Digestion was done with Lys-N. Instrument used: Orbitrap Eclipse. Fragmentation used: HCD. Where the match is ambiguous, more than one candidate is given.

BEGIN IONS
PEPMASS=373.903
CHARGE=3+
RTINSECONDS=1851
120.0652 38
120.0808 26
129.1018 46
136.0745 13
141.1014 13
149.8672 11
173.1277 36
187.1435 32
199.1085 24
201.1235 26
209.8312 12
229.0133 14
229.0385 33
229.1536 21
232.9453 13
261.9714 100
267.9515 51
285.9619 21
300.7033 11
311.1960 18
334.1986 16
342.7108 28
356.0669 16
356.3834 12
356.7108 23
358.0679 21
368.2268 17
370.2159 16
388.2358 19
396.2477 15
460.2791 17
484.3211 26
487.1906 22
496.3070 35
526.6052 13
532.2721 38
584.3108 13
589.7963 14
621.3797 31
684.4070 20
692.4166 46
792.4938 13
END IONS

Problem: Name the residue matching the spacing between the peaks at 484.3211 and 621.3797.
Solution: With a residue mass of 137.0589, histidine (H) matches the gap of 137.0586.

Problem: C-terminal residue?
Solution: Leucine or isoleucine [L/I].

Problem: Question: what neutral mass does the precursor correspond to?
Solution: The calculation (m/z − 1.00728) × 3 returns 1118.687 Da.

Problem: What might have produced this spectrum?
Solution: KSLVAHRVPL - 0.99

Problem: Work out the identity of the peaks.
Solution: 692.4166 y6+, 496.3070 y9++, 621.3797 y5+, 484.3211 y4+, 199.1085 b2-NH3+, 229.1536 y2+, 388.2358 b7-NH3++, 311.1960 y5++, 368.2268 parent-NH3+++, 396.2477 y7++, 792.4938 b7+

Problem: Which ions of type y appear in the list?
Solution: y2, y4, y5, y6, y7 and y9.

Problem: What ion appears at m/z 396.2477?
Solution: That's y7++ at m/z 396.2477, in other words the last 7 residues (VAHRVPL), charge 2+.

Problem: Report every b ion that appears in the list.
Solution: b7.